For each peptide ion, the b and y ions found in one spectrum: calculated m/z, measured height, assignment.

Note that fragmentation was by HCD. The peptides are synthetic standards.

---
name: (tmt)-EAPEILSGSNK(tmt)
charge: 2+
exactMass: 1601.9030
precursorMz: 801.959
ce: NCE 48
mz: [359.2128,376.2757,430.2499,490.3187,527.3027,577.3507,634.3721,656.3453,721.4042,769.4293,834.4882,882.5134,1173.6677]
y: [1000,140,350,60,70,40,60,310,80,50,40,10,10]
ann: ["b1","y1","b2","y2","b3","y3","y4","b4","y5","b5","y6","b6","y9"]

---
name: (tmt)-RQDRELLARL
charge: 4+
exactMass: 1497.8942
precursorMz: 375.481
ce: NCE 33
mz: [132.1019,193.6393,257.6686,262.4908,288.2030,305.5050,315.1821,343.1997,359.2401,380.8944,386.2713,404.5735,435.7796,472.3242,493.2931,557.3224,570.8380,585.4083,606.3565,714.4509]
y: [45,136,45,227,45,182,409,91,1000,91,45,136,91,545,136,45,45,136,45,91]
ann: ["y1","b1^2","b2^2","b4^3","y2","b5^3","b3^2","b6^3","y3","b7^3","b1","b8^3","y7^2","y4","y8^2","y9^2","b7^2","y5","b8^2","y6"]

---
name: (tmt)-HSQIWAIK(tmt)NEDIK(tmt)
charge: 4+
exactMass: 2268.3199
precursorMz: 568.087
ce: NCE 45
mz: [184.1182,227.6342,291.6635,348.2055,367.2291,376.2757,454.2611,476.7637,489.3598,582.3197,602.8687,604.3867,659.4108,694.9293,695.4038,733.4293,787.9689,847.4723,881.4831,952.5202]
y: [170,90,400,30,600,910,560,100,560,1000,180,270,180,180,450,130,70,160,50,50]
ann: ["b1^2","b2^2","b3^2","b4^2","b1","y1","b2","b6^2","y2","b3","y6^2","y3","y7^2","y8^2","b4","y4","y9^2","y5","b5","b6"]

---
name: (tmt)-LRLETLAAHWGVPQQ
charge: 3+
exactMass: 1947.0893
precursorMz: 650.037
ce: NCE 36
mz: [147.0764,275.1350,343.2543,371.2447,372.1878,421.7685,471.2562,478.3105,499.3554,513.8291,549.3477,617.8771,710.9167,739.4275,741.4821,788.9617,955.6138,1026.6509,1097.6880,1234.7469]
y: [120,110,10,20,870,10,20,40,20,150,560,960,150,1000,20,160,20,60,370,60]
ann: ["y1","y2","b1","b4^2","y3","b5^2","y4","b6^2","b2","b7^2","b8^2","b9^2","b10^2","b11^2","b4","b12^2","b6","b7","b8","b9"]

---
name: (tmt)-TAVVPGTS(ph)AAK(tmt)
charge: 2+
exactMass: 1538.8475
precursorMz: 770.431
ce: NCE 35
mz: [331.2179,376.2757,402.2550,447.3128,501.3234,518.3500,600.3918,685.3483,754.4661,855.5137,940.4702,1039.5387,1164.5863]
y: [200,380,490,120,1000,140,880,40,20,20,60,10,10]
ann: ["b1","y1","b2","y2","b3","y3","b4","y4","b6","b7","y7","y8","b10"]

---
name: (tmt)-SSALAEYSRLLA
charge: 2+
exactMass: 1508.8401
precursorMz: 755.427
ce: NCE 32
mz: [203.1390,317.2022,404.2343,472.3242,475.2714,559.3562,588.3555,597.3299,597.8195,654.3615,659.3926,710.9035,722.4196,788.4351,851.4622,922.4993,951.4985,1035.5834,1038.5305,1106.6205,1193.6525]
y: [110,310,220,40,330,60,360,50,820,360,300,1000,480,770,120,230,130,160,60,90,160]
ann: ["y2","b1","b2","y4","b3","y5","b4","y11^2","b9^2","b10^2","b5","b11^2","y6","b6","y7","y8","b7","y9","b8","y10","y11"]

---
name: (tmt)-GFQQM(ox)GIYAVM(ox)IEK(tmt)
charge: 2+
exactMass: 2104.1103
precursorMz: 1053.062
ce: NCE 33
mz: [287.1917,376.2757,434.2601,505.3183,562.3187,618.4024,690.3773,765.4378,837.4127,864.5062,894.4341,935.5433,1007.5182,1098.6067,1170.5815,1241.6187,1268.7122,1340.6870]
y: [210,1000,330,490,460,310,490,180,100,100,110,130,230,150,110,100,50,130]
ann: ["b1","y1","b2","y2","b3","y3","b4","y4","b5","y5","b6","y6","b7","y7","b8","b9","y9","b10"]

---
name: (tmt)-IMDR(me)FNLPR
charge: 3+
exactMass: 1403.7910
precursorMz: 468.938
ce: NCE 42
mz: [136.5895,175.1190,193.1315,272.1717,343.2543,380.2229,385.2558,408.7456,453.7571,466.2591,474.2948,499.2987,510.7785,531.7793,567.3206,589.3217,646.3671,931.5108,1020.5498]
y: [10,1000,10,760,800,310,310,460,90,50,300,560,770,130,50,690,450,20,30]
ann: ["y2^2","y1","y3^2","y2","b1","b4^2","y3","y6^2","b5^2","y7^2","b2","y4","b6^2","y8^2","b7^2","b3","y5","y7","b6"]

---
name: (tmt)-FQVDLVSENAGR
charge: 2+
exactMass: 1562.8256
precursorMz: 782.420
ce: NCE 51
mz: [175.1190,232.1404,303.1775,317.1512,377.2386,417.2205,505.2972,546.2631,604.3656,633.2951,719.3926,732.3635,832.4766,845.4476,931.5450,960.4745]
y: [480,110,130,10,580,180,580,40,130,110,1000,30,120,80,20,10]
ann: ["y1","y2","y3","y6^2","b1","y4","b2","y5","b3","y6","b4","y7","b5","y8","b6","y9"]